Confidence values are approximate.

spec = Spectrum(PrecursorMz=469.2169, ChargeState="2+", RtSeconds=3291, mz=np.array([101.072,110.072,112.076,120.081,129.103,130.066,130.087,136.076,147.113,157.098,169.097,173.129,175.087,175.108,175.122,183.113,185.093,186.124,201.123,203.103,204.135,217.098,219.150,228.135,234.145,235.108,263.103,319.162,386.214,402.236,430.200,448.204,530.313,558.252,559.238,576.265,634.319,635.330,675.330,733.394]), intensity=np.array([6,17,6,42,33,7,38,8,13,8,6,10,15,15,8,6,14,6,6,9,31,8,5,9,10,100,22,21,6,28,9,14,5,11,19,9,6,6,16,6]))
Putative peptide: DFVQEN[+0.9840]GK, 99%
PTMs: deamidation on N6
Theoretical neutral mass: 936.4189 Da
Explained intensity: 64%
Bond coverage: 6 of 7
Species: Bordetella bronchiseptica
Observed mass: 936.419 Da
Fragment annotation: 101.072 immonium Q; 120.081 immonium F; 129.103 y1-H2O; 130.087 y1-NH3; 147.113 y1; 186.124 y2-H2O; 204.135 y2; 228.135 VQ internal; 235.108 a2; 263.103 b2; 319.162 y3; 448.204 y4; 558.252 y5-H2O; 559.238 y5-NH3; 576.265 y5; 675.330 y6

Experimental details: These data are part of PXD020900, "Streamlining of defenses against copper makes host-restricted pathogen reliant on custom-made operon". Organism: Bordetella bronchiseptica. Conditions of this sample: material: cells; medium: Stainer-Scholte medium. Peptides were generated by digestion with trypsin. Measurements were performed with Q Exactive as the instrument.